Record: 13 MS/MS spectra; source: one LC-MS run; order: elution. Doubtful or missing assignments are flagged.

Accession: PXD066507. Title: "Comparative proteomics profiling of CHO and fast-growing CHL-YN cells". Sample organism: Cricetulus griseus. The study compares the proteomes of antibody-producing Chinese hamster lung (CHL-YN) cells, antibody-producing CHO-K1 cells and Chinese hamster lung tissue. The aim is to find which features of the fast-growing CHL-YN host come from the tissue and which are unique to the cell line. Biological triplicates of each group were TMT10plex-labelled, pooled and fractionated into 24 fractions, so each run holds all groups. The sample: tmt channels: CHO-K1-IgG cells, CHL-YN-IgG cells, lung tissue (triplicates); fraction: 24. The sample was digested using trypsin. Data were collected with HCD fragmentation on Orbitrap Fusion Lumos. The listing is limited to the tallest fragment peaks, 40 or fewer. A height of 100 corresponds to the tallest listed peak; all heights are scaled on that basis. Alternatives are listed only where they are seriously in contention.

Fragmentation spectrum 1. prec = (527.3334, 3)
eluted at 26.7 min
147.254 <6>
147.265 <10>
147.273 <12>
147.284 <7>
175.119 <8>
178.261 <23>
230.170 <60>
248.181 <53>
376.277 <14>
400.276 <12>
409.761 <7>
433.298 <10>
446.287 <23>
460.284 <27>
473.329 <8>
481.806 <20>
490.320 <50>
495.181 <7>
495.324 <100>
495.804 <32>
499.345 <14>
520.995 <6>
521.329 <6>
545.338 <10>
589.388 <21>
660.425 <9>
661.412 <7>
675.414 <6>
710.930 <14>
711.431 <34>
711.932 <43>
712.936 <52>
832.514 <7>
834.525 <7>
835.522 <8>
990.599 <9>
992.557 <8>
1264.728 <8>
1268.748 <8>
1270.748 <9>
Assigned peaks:
y1	376.277
y2	433.298
y3	490.320
y4	589.388
y5	660.425
y9	992.557
b4 2+	409.761
b5 2+	460.284
b6	990.599
b6 2+	495.804
b7 2+	545.338
prec-H2O 3+	520.995
intact tag	230.170
prec-H2O 3+ M+1	521.329
Suggested sequence: [+229.1629]-K[+229.1629]SSGTAVGGK[+229.1629] selected as M+1 (confidence 99%)
Calculated mass: 1577.9709 Da; Bonds covered: 7 of 9

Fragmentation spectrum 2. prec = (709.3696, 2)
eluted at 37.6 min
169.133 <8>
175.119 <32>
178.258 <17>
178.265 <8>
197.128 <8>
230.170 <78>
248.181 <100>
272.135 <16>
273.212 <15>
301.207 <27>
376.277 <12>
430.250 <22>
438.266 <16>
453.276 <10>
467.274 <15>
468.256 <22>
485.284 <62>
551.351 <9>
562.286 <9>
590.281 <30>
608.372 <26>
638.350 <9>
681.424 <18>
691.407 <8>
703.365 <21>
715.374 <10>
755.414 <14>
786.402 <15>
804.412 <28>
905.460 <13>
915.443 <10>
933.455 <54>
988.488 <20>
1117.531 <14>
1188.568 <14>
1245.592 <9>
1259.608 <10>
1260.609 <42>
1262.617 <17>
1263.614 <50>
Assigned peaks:
y1	175.119
y4	485.284
y6	715.374
y8	988.488
y9	1117.531
b1	301.207
b2	430.250
b3	590.281
b4	703.365
b5	804.412
b6	933.455
y2-NH3	272.135
y4-H2O	467.274
y4-NH3	468.256
b5-H2O	786.402
b6-H2O	915.443
a1	273.212
a3	562.286
a6	905.460
internal PV-CO	169.133
internal PV	197.128
intact tag	230.170
Suggested sequence: [+229.1629]-AEC[+57.0215]LTEPVNR (confidence 99%)
Calculated mass: 1416.7234 Da; Mass error: +0.9 ppm; Bonds covered: 7 of 9

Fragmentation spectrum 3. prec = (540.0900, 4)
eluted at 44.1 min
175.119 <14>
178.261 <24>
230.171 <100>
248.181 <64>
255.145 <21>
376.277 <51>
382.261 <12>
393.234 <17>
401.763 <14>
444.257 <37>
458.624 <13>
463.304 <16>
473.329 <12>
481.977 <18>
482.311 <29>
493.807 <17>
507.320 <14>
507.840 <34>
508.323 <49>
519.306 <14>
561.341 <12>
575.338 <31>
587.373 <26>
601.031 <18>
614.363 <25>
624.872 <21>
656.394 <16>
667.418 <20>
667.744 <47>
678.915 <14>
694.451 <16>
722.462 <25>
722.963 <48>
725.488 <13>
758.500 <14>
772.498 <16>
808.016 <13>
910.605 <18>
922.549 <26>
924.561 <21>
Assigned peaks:
y1	175.119
y4	444.257
y6	614.363
y13 4+	393.234
b4 3+	382.261
b7 2+	722.462
b7 3+	481.977
y2-NH3	255.145
intact tag	230.171
b7 3+ M+1	482.311
b7 2+ M+1	722.963
Suggested sequence: [+229.1629]-K[+229.1629]K[+229.1629]AELEGVAVTAPR selected as M+1 (confidence 45%)

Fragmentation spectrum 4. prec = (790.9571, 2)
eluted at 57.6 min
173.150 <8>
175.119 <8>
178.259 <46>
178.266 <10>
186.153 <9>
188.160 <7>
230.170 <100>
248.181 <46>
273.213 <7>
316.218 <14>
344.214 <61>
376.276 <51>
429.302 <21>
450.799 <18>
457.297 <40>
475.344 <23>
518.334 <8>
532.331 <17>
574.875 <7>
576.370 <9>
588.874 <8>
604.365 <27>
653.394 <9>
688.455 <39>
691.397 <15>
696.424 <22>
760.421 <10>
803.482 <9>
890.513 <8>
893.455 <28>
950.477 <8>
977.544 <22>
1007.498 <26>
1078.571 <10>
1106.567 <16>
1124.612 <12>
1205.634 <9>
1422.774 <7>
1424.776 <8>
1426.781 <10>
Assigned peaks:
y1	376.276
y2	475.344
y5	688.455
y6	803.482
y7	890.513
y8	977.544
y9	1124.612
b1	344.214
b2	457.297
b3	604.365
b4	691.397
b6	893.455
b7	950.477
b8	1007.498
b9	1106.567
b10	1205.634
b5-H2O	760.421
a1	316.218
a2	429.302
a3	576.370
a9	1078.571
intact tag	230.170
Suggested sequence: [+229.1629]-NLFSSN[+0.9840]GGVVK[+229.1629] (confidence 99%)
Calculated mass: 1579.8976 Da; Mass error: +1.3 ppm; Bonds covered: 10 of 10

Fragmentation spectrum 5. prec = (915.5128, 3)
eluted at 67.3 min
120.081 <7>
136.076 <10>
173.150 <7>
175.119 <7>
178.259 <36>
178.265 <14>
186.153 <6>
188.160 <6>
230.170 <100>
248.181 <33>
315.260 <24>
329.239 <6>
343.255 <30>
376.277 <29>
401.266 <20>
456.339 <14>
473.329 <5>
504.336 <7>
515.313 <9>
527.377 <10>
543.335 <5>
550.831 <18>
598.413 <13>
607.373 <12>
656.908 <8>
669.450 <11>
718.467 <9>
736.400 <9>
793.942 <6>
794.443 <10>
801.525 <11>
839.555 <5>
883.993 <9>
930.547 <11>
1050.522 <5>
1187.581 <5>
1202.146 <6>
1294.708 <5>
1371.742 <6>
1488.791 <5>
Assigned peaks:
y1	376.277
y2	504.336
y4	718.467
y6	930.547
b1	343.255
b2	456.339
b3	527.377
b4	598.413
b5	669.450
b7	839.555
b13 2+	793.942
a1	315.260
imm(Y)	136.076
intact tag	230.170
b13 2+ M+1	794.443
Suggested sequence: [+229.1629]-LLAAALGYSERPDVEPDTLQK[+229.1629] (confidence 99%)
Calculated mass: 2743.5162 Da; Mass error: +0.1 ppm; Bonds covered: 11 of 20

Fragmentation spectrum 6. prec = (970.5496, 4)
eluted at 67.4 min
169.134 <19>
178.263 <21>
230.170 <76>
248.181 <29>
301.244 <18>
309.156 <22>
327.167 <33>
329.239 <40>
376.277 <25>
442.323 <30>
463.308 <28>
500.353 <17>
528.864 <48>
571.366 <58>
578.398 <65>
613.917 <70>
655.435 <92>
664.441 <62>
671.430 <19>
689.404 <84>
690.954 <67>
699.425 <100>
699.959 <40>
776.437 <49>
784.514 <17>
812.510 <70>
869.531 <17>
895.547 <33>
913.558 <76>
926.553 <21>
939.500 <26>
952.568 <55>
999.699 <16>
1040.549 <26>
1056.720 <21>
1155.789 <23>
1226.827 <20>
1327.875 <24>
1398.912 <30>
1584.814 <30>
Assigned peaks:
y1	376.277
y2	463.308
y4	689.404
y5	776.437
y6	939.500
y7	1040.549
y12	1584.814
b5	999.699
b5 2+	500.353
b6	1056.720
b6 2+	528.864
b7	1155.789
b7 2+	578.398
b8	1226.827
b8 2+	613.917
b9	1327.875
b9 2+	664.441
b10	1398.912
b10 2+	699.959
b9-H2O 2+	655.435
b10-H2O 2+	690.954
internal PTQ-H2O	309.156
internal PTQ	327.167
intact tag	230.170
Suggested sequence: [+229.1629]-K[+229.1629]VTVLGVATAPTQVLSN[+0.9840]GVPVSNFTYSPESK[+229.1629] (confidence 85%)
Calculated mass: 3878.1650 Da; Mass error: +1.1 ppm; Bonds covered: 13 of 30

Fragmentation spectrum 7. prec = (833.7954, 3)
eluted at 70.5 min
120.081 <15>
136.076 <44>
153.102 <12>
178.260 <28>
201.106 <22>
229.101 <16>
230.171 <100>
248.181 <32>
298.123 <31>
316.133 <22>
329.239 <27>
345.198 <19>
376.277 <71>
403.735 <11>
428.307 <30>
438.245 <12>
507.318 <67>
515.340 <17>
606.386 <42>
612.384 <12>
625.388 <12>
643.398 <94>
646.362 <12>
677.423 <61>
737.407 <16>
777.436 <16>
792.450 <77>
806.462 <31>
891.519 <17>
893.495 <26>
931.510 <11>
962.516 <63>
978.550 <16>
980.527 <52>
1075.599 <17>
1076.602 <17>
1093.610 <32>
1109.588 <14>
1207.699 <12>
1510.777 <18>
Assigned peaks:
y1	376.277
y2	507.318
y3	606.386
y4	677.423
y5	792.450
y6	891.519
y7	978.550
y8	1109.588
b1	329.239
b2	428.307
b3	515.340
b4	643.398
b5	806.462
b6	893.495
b7	980.527
b8	1093.610
b4-H2O	625.388
b7-H2O	962.516
b8-H2O	1075.599
internal PM-CO	201.106
internal PM	229.101
internal SPM-H2O	298.123
internal SPM	316.133
imm(Y)	136.076
intact tag	230.171
b8-H2O M+1	1076.602
Suggested sequence: [+229.1629]-VVSQYSSLLSPMSVN[+0.9840]AVMK[+229.1629] (confidence 99%)
Calculated mass: 2498.3530 Da; Mass error: +4.5 ppm; Bonds covered: 16 of 18

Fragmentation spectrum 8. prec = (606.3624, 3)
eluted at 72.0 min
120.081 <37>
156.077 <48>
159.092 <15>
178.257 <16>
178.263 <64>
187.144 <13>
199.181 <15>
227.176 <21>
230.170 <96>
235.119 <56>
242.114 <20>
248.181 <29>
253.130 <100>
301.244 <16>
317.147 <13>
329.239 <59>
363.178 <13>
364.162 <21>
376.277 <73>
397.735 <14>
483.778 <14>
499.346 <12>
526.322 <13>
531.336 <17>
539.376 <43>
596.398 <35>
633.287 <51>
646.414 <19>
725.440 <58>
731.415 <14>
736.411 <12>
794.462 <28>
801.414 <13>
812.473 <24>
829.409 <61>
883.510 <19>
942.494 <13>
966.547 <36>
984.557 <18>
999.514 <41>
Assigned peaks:
y1	156.077
y2	253.130
b1	329.239
b3	539.376
b4	596.398
b5	725.440
b6	812.473
b7	883.510
b8	984.557
y2-H2O	235.119
y3-H2O	363.178
y3-NH3	364.162
y14-NH3 2+	736.411
b6-H2O	794.462
b8-H2O	966.547
a1	301.244
internal LL-CO	199.181
internal LL	227.176
intact tag	230.170
Suggested sequence: [+229.1629]-VPLGESATLLLIQPH (confidence 99%)
Calculated mass: 1816.0661 Da; Mass error: -0.4 ppm; Bonds covered: 9 of 14

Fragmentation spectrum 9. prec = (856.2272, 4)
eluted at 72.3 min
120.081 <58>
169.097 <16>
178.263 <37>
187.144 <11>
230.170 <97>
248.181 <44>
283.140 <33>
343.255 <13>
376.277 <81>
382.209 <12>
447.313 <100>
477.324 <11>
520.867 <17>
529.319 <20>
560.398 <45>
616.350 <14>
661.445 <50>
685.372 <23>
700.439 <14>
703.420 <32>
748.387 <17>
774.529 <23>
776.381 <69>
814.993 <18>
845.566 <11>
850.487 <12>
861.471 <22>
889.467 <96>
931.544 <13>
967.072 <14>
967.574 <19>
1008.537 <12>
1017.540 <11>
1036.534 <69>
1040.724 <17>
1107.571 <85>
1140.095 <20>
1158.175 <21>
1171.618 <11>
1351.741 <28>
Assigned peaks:
y1	376.277
y2	447.313
y3	560.398
y4	661.445
y5	774.529
y6	845.566
y14 2+	967.072
y18 2+	1158.175
b1	343.255
b3	529.319
b4	616.350
b5	776.381
b6	889.467
b7	1036.534
b8	1107.571
b17 2+	1140.095
a5	748.387
a6	861.471
a7	1008.537
internal AP	169.097
imm(F)	120.081
intact tag	230.170
y14 2+ M+1	967.574
Suggested sequence: [+229.1629]-LGESC[+57.0215]LFAPAN[+0.9840]VTSEK[+229.1629]DVQAALTLAK[+229.1629] (confidence 85%)
Calculated mass: 3420.8783 Da; Mass error: +0.4 ppm; Bonds covered: 15 of 25

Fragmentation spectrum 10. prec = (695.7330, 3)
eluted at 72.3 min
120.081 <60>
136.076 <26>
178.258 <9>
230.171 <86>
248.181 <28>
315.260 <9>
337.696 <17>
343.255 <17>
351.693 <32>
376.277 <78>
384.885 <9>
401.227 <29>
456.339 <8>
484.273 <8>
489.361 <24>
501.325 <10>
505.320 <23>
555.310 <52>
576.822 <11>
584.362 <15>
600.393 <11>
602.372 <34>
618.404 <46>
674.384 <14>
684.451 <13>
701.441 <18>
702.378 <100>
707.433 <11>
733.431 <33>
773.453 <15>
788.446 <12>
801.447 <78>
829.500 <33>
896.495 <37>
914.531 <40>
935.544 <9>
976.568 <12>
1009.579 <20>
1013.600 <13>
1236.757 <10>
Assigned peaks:
y1	376.277
y2	505.320
y3	618.404
b3	501.325
b4	602.372
b5	701.441
b6	829.500
b7	976.568
y3-H2O	600.393
b4-H2O	584.362
imm(F)	120.081
intact tag	230.171
Suggested sequence: [+229.1629]-SALTVQFVTGSFIEK[+229.1629] (confidence 90%)
Calculated mass: 2084.1923 Da; Mass error: -7.3 ppm; Bonds covered: 8 of 14

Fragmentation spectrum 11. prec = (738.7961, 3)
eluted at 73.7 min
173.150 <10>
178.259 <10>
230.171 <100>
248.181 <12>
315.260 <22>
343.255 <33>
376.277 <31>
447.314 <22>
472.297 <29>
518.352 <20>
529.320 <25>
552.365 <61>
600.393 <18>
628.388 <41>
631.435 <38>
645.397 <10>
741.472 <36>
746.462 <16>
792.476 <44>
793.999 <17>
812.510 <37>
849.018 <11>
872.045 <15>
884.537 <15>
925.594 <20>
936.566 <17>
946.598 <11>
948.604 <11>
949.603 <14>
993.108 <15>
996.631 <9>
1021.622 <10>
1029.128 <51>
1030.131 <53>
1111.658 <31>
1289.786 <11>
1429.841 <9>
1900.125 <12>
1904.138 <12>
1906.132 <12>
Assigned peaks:
y1	376.277
y2	447.314
y3	518.352
y4	631.435
y5	746.462
y6 2+	552.365
y8	1289.786
y8 2+	645.397
y11 2+	793.999
y13 2+	872.045
y14 2+	936.566
b1	343.255
b2	472.297
b3	529.320
b4	628.388
b5	741.472
b6	812.510
b7	925.594
b8	996.631
b9	1111.658
b11 2+	792.476
b12 2+	849.018
b13 2+	884.537
a1	315.260
a4	600.393
intact tag	230.171
Suggested sequence: [+229.1629]-LEGVLALADK[+229.1629]DLAAK[+229.1629] (confidence 75%)

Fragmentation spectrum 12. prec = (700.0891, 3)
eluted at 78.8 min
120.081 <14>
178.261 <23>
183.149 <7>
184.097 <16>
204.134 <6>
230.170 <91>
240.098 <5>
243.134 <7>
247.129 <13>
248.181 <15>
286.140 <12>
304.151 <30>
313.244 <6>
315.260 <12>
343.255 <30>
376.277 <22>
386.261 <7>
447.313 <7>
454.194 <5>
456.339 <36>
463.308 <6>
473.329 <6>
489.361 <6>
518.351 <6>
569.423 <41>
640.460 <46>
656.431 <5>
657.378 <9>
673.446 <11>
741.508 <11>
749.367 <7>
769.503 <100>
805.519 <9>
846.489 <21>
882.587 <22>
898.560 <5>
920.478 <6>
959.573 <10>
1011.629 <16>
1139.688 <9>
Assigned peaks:
y1	376.277
y5	846.489
y6	959.573
b1	343.255
b2	456.339
b3	569.423
b4	640.460
b5	769.503
b6	882.587
b7	1011.629
b8	1139.688
a1	315.260
a5	741.508
internal EL	243.134
internal K[+100.0160]G	286.140
intact tag	230.170
Suggested sequence: [+229.1629]-ILLAELEQLK[+100.0160]GQGK[+229.1629] (confidence 85%)
Calculated mass: 2097.2451 Da; Mass error: +0.2 ppm; Bonds covered: 10 of 13

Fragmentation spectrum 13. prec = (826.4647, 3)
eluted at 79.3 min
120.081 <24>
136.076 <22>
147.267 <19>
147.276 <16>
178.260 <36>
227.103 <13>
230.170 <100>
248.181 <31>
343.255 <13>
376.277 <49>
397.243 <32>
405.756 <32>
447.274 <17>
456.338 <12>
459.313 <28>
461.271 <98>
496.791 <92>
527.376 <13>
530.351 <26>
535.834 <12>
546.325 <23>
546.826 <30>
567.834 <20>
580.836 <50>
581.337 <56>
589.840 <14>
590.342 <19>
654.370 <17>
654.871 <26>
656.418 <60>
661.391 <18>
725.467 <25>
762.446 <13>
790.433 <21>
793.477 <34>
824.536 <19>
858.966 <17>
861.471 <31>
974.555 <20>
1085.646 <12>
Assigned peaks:
y1	376.277
b1	343.255
b2	456.338
b3	527.376
b4	656.418
b5	793.477
b5 2+	397.243
b6 2+	461.271
b7 2+	496.791
b8 2+	546.325
b9 2+	589.840
y4-CH4SO	661.391
y5-CH4SO	790.433
y6-CH4SO	861.471
b7-H2O	974.555
b9-H2O 2+	580.836
b10-H2O 2+	654.370
imm(F)	120.081
intact tag	230.170
b8 2+ M+1	546.826
b9-H2O 2+ M+1	581.337
b9 2+ M+1	590.342
b10-H2O 2+ M+1	654.871
Suggested sequence: [+229.1629]-LLAEHQAVSFLLAEM[+15.9949]AMK[+229.1629] selected as M+1 (confidence 70%); [+229.1629]-LLAEHQAVSFLLAEMAM[+15.9949]K[+229.1629] selected as M+1 (confidence 30%)
The doubt is over which residue is modified.